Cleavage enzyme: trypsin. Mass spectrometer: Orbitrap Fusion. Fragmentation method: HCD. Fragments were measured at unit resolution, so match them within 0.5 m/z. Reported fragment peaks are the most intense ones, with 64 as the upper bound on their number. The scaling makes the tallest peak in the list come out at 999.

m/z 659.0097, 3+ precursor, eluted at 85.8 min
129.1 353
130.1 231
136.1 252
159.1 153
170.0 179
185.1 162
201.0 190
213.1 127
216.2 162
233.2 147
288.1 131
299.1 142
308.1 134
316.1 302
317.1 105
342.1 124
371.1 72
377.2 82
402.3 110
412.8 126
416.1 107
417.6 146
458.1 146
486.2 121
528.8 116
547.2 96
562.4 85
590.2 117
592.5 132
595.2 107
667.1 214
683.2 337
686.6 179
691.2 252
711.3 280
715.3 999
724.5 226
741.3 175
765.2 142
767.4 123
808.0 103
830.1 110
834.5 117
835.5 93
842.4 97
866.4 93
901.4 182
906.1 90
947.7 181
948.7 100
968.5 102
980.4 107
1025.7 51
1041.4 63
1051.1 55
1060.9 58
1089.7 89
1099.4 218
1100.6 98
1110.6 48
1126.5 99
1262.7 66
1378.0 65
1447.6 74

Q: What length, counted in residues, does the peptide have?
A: A total of 17 residues.

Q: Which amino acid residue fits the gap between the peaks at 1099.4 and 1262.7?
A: A difference of 163.3 is observed; it matches tyrosine (Y), residue mass 163.1.

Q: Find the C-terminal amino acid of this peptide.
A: That is lysine (K).

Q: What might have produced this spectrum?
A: WEVIANYMNLHSISGIK (99%)

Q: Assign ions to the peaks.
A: 129.1 (y(1)-H2O+) | 136.1 (immonium Y) | 288.1 (a(2)+) | 299.1 (y(3)-H2O+) | 316.1 (b(2)+) | 371.1 (y(7)++) | 686.6 (b(11)++) | 715.3 (y(13)-H2O++) | 724.5 (y(13)++) | 741.3 (y(7)+) | 830.1 (b(14)++) | 968.5 (y(9)+) | 1099.4 (y(10)+) | 1262.7 (y(11)+) | 1447.6 (y(13)+)